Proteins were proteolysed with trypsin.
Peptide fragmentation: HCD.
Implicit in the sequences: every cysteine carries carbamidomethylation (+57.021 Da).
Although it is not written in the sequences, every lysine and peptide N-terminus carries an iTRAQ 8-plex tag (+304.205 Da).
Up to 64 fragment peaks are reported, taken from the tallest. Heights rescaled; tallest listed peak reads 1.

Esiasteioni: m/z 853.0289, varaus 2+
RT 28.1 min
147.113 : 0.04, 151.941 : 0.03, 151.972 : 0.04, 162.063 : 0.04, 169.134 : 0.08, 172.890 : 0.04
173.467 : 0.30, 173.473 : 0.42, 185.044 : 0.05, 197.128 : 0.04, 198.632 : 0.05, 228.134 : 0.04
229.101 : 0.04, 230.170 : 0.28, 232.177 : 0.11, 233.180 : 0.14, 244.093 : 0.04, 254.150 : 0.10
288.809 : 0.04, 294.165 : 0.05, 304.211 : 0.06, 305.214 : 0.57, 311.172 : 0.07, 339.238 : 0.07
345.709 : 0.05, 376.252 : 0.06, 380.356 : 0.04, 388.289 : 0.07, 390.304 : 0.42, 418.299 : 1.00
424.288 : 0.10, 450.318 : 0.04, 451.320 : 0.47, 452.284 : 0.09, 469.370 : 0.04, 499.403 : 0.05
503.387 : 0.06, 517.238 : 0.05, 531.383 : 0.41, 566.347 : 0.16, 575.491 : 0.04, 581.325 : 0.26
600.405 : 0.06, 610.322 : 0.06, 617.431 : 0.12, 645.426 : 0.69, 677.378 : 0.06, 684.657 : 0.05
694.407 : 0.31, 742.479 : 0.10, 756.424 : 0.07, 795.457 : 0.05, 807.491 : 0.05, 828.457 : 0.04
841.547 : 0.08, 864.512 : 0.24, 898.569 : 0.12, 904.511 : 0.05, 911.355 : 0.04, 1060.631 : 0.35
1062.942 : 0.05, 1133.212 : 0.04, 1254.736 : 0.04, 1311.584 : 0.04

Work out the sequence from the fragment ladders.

The uncharged mass of the precursor at m/z 853.0289 (2+) is 1704.043 Da.

Take water plus a proton (19.018) as the start and read the y series from the C-terminus:
y1 451.320: +432.302 = K(+304.21)
y2 566.347: +115.027 = D
y3 694.407: +128.060 = Q
y4 807.491: +113.084 = L/I
y5 864.512: +57.021 = G
y7 1060.631: +196.119 = a gap, perhaps P + V
Difference between MH+ and the last y ion: 644.42 = an unassigned stretch

Reading the b ions from the N-terminus, with a proton (1.007) as the start:
b1 418.299: +417.292 = L/I with the terminal +304.21
b2 531.383: +113.084 = L/I
b3 645.426: +114.043 = N
b4 742.479: +97.053 = P
b5 841.547: +99.068 = V
b6 898.569: +57.022 = G
b? 1254.736: +356.167 = an unassigned stretch
Whole peptide (MH+, less water) minus the last b ion: 432.30 = K(+304.21)

The peptide in the match is LLNPVGLQDK, at 1704.040 Da by calculation. These steps cannot tell L from I.

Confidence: firm, 99%
Fragment matches: 418.299 b1, 645.426 b3, 305.214 whole tag, 451.320 y1, 390.304 a1, 531.383 b2, 1060.631 y7, 694.407 y3, 864.512 y5, 566.347 y2, 898.569 b6, 617.431 a3, 742.479 b4, 254.150 int PVG, 841.547 b5, 169.134 int PV-CO, 311.172 int NPV, 610.322 int PVGLQD, 677.378 y3-NH3, 503.387 a2, 807.491 y4, 197.128 int PV, 1254.736 b9, 244.093 int QD, 228.134 int LN